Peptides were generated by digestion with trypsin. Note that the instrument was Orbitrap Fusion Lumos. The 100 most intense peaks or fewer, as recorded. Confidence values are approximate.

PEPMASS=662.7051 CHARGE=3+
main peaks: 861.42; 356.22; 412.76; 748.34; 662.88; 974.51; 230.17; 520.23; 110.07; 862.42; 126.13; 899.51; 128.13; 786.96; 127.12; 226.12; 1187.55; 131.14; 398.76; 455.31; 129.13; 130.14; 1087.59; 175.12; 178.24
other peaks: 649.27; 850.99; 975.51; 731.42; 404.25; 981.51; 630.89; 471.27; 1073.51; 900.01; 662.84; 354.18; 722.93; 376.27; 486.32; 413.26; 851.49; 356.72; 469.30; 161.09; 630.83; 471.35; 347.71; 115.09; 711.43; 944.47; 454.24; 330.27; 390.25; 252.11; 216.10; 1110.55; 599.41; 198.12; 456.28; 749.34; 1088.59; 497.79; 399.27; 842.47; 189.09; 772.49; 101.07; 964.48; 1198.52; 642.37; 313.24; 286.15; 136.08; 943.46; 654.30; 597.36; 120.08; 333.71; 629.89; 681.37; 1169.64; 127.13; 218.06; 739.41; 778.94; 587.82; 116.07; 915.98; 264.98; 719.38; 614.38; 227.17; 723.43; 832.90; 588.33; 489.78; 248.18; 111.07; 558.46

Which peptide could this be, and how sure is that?
TSPQQK[TMT6plex]LIIVEGC[Carbamidomethyl]QR (almost certain)

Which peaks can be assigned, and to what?
y7 861.42, y6 748.34, y8 974.51, cleaved tag 230.17, y4 520.23, y7 iso1 862.42, reporter 126.13, b6 899.51, reporter 128.13, y11(2+) 786.96, reporter 127.12, reporter 131.14, reporter 129.13, reporter 130.14, y9 1087.59, y1 175.12, y5 649.27, y12(2+) 850.99, y8 iso1 975.51, internal PQQ 354.18, y10(2+) 722.93, y12(2+) iso1 851.49, a2 161.09, internal PQQK[TMT6plex] 711.43, internal QK[TMT6plex]L 599.41, y6 iso1 749.34, y9 iso1 1088.59, b7-18(2+) 497.79, b13(2+) 842.47, b2 189.09, imm Q 101.07, y2-17 286.15, reporter 127.13, internal QQK[TMT6plex] 614.38, y10(2+) iso1 723.43

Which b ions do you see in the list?
b2, b6 and b13.

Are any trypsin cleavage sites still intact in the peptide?
Missed cleavages: 1; C-terminal to K6.

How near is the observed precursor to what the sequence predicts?
+0.2 ppm, based on a calculated m/z of 662.7050.